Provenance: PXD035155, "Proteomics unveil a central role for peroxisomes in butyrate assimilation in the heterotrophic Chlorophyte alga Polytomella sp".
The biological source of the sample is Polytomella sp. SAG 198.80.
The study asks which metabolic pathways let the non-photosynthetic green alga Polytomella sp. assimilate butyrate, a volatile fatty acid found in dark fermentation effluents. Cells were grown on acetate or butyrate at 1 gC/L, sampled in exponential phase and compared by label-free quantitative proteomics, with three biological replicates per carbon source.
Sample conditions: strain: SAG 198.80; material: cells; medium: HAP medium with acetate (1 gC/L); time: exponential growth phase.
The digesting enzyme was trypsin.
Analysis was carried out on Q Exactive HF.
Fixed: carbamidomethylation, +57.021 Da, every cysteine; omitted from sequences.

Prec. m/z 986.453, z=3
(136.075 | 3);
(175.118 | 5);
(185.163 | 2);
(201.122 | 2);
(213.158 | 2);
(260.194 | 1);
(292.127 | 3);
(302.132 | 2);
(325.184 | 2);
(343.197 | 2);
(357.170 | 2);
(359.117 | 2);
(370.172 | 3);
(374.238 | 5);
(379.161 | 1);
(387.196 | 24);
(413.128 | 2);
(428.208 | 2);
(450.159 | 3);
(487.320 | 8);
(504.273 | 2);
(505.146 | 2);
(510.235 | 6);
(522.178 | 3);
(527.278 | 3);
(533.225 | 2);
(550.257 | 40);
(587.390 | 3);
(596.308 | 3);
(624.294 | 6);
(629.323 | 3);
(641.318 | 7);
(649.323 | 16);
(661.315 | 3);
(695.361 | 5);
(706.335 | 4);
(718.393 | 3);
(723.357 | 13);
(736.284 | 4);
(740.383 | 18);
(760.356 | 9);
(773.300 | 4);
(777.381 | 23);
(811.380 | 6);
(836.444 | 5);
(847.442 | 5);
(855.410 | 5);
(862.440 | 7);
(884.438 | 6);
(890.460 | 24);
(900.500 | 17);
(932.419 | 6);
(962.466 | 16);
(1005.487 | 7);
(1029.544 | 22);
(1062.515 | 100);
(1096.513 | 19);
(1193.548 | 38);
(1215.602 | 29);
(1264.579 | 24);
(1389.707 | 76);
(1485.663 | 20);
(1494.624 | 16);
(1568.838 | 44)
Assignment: VIENANVIM[Oxidation]ATYQDDAMGDIQVYPDR
Assignment confidence: 99%
Other candidates: n/a
Mods: oxidation on M9 | Calculated mass: 2956.3583 Da | Neutral mass: 2956.337 Da | Order not fixed by the main ion series: V1-I2, E3-A5, I8-Q13, P24-D25
What each peak is: 136.075 imm Y, 175.118 y1, 185.163 a2, 213.158 b2, 292.127 int(YQ), 357.170 int(IEN), 359.117 int(QDD), 370.172 y3-17, 387.196 y3, 428.208 int(IENA), 504.273 int(IQVY), 522.178 int(YQDD), 527.278 b5, 533.225 y4-17, 550.257 y4, 624.294 b6-17, 641.318 b6, 649.323 y5, 723.357 b7-17, 740.383 b7, 760.356 y6-17, 777.381 y6, 836.444 b8-17, 890.460 y7, 1005.487 y8, 1062.515 y9, 1193.548 y10, 1264.579 y11, 1494.624 y13